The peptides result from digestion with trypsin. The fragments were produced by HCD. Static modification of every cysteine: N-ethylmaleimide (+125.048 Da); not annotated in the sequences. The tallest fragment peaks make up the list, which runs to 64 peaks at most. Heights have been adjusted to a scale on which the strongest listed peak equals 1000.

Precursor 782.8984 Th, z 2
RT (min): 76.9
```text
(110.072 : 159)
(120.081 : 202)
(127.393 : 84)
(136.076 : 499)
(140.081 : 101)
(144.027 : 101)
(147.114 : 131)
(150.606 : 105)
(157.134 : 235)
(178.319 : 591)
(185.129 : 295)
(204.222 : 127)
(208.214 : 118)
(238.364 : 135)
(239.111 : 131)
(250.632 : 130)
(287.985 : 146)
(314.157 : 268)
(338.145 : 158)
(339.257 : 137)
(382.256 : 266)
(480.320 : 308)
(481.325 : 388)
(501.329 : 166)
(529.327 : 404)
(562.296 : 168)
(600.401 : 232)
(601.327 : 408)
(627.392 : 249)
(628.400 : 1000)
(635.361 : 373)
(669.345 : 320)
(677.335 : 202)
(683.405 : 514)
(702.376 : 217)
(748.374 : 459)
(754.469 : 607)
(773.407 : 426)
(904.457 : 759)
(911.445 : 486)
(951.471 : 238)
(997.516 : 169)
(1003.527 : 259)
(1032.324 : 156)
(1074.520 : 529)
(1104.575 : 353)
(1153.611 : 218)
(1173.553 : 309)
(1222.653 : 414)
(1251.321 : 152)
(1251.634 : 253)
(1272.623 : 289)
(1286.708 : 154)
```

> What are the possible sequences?
AIEFTVMATPEDLK
Posterior probability: 0.99

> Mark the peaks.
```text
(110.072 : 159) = ?
(120.081 : 202) = imm F
(127.393 : 84) = ?
(136.076 : 499) = ?
(140.081 : 101) = ?
(144.027 : 101) = ?
(147.114 : 131) = y1
(150.606 : 105) = ?
(157.134 : 235) = a2
(178.319 : 591) = ?
(185.129 : 295) = b2
(204.222 : 127) = ?
(208.214 : 118) = ?
(238.364 : 135) = ?
(239.111 : 131) = ?
(250.632 : 130) = ?
(287.985 : 146) = ?
(314.157 : 268) = ?
(338.145 : 158) = ?
(339.257 : 137) = ?
(382.256 : 266) = ?
(480.320 : 308) = ?
(481.325 : 388) = ?
(501.329 : 166) = ?
(529.327 : 404) = ?
(562.296 : 168) = b5
(600.401 : 232) = ?
(601.327 : 408) = y5
(627.392 : 249) = ?
(628.400 : 1000) = ?
(635.361 : 373) = ?
(669.345 : 320) = ?
(677.335 : 202) = ?
(683.405 : 514) = ?
(702.376 : 217) = y6
(748.374 : 459) = ?
(754.469 : 607) = ?
(773.407 : 426) = y7
(904.457 : 759) = y8
(911.445 : 486) = ?
(951.471 : 238) = ?
(997.516 : 169) = ?
(1003.527 : 259) = y9
(1032.324 : 156) = ?
(1074.520 : 529) = ?
(1104.575 : 353) = y10
(1153.611 : 218) = ?
(1173.553 : 309) = ?
(1222.653 : 414) = ?
(1251.321 : 152) = ?
(1251.634 : 253) = y11
(1272.623 : 289) = ?
(1286.708 : 154) = ?
```

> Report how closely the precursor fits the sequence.
Calculated m/z: 782.9000; error: -2.0 ppm.

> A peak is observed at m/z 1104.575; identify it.
You are looking at y10 at m/z 1104.575, which corresponds to the last 10 residues (TVMATPEDLK), charge 1+.

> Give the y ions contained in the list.
y1, y5, y6, y7, y8, y9, y10 and y11.